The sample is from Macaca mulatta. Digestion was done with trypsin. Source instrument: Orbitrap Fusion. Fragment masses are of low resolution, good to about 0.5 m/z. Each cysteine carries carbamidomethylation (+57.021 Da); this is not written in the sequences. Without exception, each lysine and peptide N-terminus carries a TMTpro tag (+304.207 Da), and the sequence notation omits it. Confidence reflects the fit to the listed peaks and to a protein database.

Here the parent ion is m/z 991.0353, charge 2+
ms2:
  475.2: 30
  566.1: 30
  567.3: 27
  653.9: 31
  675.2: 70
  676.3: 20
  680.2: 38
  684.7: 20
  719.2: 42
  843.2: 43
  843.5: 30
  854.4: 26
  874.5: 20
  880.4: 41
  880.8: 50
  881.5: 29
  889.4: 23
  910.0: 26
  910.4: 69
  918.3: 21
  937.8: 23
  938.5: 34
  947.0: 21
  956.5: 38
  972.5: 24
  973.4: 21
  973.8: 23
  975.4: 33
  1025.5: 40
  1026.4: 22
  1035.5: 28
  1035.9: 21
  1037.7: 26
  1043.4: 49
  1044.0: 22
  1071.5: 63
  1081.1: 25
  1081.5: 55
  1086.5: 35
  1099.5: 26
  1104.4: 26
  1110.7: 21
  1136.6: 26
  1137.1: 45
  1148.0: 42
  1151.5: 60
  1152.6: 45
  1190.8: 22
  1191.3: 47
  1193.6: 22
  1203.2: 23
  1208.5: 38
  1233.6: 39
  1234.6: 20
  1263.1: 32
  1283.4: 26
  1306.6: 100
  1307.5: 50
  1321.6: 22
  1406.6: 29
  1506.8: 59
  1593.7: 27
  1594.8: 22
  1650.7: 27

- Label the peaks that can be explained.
  475.2 -> y6 | 675.2 -> y8 +SI | 956.5 -> y11 +PAI | 1071.5 -> y12 +D | 567.3 -> b2 +YV | 910.4 -> b5 +MIV | 1025.5 -> b6 +D | 1193.6 -> b8 +PA | 1306.6 -> b9 +I | 1506.8 -> b11 +SI | 1593.7 -> b12 +S | 1650.7 -> b13 +G | 1104.4 -> b7-H2O | 676.3 -> y8 M+1 | 1026.4 -> b6 M+1 | 1307.5 -> b9 M+1 | 1594.8 -> b12 M+1

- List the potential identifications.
  YVMIVDPAISISGPAGS
Certainty: confident
Alternatives: n/a

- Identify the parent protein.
  Lysosomal alpha-glucosidase (GAA, F7AD90), residues 438 to 454.

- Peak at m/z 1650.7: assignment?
  m/z 1650.7, ion b13, the first 13 residues (YVMIVDPAISISG), charge 1+.

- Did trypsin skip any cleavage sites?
  The peptide contains none.